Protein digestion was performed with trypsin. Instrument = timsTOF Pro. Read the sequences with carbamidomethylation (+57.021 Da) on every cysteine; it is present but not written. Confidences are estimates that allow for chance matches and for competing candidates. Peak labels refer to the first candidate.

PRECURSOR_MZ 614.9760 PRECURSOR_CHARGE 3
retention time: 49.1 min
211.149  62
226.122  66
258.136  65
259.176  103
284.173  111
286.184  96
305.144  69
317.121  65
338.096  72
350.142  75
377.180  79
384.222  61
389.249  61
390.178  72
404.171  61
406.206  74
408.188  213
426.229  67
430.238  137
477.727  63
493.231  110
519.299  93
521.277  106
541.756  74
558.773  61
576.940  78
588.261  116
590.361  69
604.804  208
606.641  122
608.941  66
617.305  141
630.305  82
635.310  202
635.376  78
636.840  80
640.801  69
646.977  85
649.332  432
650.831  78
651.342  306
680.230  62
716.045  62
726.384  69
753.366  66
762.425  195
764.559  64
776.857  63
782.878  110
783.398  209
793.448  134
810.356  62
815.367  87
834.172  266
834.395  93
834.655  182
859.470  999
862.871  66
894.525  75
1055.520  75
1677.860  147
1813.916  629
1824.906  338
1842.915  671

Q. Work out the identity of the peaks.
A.
m/z 389.25: y_3
m/z 390.18: b_3-H2O
m/z 408.19: b_3
m/z 430.24: y_7²⁺
m/z 521.28: b_4
m/z 604.80: y_10²⁺
m/z 617.31: b_5-H2O
m/z 635.31: b_5
m/z 649.33: y_5
m/z 762.43: y_6
m/z 782.88: y_13²⁺
m/z 859.47: y_7
m/z 1677.86: y_14
m/z 1842.92: p

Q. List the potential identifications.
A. [Formyl]-HLEINPDHPIMETLR [good]

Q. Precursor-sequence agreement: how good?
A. The error is -1.8 ppm, given a calculated m/z of 614.9771.

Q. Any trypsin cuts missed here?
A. None were missed.